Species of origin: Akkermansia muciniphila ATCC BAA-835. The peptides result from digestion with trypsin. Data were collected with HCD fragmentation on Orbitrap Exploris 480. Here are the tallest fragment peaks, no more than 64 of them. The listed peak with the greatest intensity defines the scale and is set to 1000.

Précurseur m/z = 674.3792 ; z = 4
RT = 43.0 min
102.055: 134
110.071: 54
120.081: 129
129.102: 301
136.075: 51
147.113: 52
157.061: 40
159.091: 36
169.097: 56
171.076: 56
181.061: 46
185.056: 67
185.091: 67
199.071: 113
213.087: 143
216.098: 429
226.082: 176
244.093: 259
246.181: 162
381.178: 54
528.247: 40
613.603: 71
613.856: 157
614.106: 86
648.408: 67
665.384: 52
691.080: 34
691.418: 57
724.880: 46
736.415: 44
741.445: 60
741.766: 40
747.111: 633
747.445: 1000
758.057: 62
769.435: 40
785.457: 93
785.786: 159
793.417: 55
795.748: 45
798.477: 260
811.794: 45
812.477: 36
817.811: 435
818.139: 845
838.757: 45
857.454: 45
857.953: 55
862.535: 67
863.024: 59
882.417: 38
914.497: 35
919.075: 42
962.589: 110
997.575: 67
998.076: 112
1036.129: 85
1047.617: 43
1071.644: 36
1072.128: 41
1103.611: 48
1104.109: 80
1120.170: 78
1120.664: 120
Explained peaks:
- y1, 147.113
- y2, 246.181
- y15²⁺, 798.477
- y16²⁺, 862.535
- y17²⁺, 919.075
- y18²⁺, 962.589
- y19²⁺, 1036.129
- y19³⁺, 691.080
- y20²⁺, 1071.644
- y21²⁺, 1120.170
- y21³⁺, 747.111
- y22³⁺, 785.457
- y23³⁺, 817.811
- b2, 244.093
- b21²⁺, 1103.611
- y1-H2O, 129.102
- y13-H2O²⁺, 691.418
- y14-NH3²⁺, 741.445
- b2-H2O, 226.082
- a2, 216.098
- int PA, 169.097
- int PD-CO, 185.091
- int PD, 213.087
- int PDPA, 381.178
- int PDPAF, 528.247
- imm. E, 102.055
- imm. F, 120.081
- y21³⁺ 13C, 747.445
- y22³⁺ 13C, 785.786
- y23³⁺ 13C, 818.139
- b21²⁺ 13C, 1104.109
- y21²⁺ 13C, 1120.664
Candidate sequences:
  NEPDPAFSLKPVAARLSELLGKDVK (prob. 99%)
PTMs: none
Elemental formula: C121H200N32O37
Intensity explained: 77%
Backbone bonds with an ion: 12 of 24
Source protein: Phosphoglycerate kinase (pgk, B2UKW8)
Residues: 65-89
Order not shown by the fragments: N1-E2, P11-G21, K22-D23